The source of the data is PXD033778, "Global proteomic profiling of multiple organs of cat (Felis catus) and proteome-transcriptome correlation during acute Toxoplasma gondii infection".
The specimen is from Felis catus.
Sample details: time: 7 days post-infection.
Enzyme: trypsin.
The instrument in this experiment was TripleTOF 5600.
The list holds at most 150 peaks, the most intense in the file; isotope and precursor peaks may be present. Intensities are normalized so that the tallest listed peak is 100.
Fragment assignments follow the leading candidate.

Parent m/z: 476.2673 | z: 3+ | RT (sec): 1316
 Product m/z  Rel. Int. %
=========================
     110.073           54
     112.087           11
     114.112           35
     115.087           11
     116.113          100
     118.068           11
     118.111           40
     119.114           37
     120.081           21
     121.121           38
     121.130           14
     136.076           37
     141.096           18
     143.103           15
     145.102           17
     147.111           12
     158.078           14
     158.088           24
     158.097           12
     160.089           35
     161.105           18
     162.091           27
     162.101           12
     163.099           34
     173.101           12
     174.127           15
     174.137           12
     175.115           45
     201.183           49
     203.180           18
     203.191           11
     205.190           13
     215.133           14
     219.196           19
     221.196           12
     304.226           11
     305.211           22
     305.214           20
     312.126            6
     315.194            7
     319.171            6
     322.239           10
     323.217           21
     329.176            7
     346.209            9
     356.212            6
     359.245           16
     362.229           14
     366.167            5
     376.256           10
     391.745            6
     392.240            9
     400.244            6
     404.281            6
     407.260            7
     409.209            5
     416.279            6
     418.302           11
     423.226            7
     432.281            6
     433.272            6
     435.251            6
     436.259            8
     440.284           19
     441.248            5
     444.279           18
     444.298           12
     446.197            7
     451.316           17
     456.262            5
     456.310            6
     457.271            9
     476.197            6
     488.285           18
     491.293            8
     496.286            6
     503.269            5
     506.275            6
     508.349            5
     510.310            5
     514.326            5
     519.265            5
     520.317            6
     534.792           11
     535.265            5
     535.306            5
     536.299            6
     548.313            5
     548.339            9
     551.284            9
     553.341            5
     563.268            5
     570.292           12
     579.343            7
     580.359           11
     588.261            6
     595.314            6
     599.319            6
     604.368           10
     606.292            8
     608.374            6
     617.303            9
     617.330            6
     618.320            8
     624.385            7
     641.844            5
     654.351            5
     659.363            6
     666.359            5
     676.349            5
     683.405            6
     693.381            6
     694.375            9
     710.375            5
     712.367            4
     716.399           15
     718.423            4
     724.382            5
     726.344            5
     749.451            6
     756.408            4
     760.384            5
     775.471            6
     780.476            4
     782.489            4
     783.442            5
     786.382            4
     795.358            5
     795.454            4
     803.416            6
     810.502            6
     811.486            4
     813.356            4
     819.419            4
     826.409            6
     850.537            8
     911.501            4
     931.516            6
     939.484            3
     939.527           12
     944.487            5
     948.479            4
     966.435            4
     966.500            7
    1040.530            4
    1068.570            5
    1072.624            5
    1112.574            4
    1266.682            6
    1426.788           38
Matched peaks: [(359.245, "y3"), (488.285, "y4"), (617.330, "y5"), (716.399, "y6"), (803.416, "y7"), (966.500, "y8"), (624.385, "b2"), (356.212, "b3^2+"), (939.527, "b5"), (1068.570, "b6"), (534.792, "b6^2+"), (599.319, "y5-H2O"), (948.479, "y8-H2O"), (694.375, "b3-NH3"), (683.405, "a3"), (112.087, "imm R-NH3"), (136.076, "imm Y"), (305.214, "intact tag"), (114.112, "reporter ion"), (116.113, "reporter ion"), (118.111, "reporter ion"), (119.114, "reporter ion"), (121.121, "reporter ion")]
Shortlist:
1. [iTRAQ8plex]-RYSVEEALR - fairly high
Modifications: an iTRAQ 8-plex tag on the N-terminus; Elemental formula: C55[13C]7H103N18[15N]O19; Error: -5.7 ppm; Matched intensity: 26%; Protein's organism: Felis catus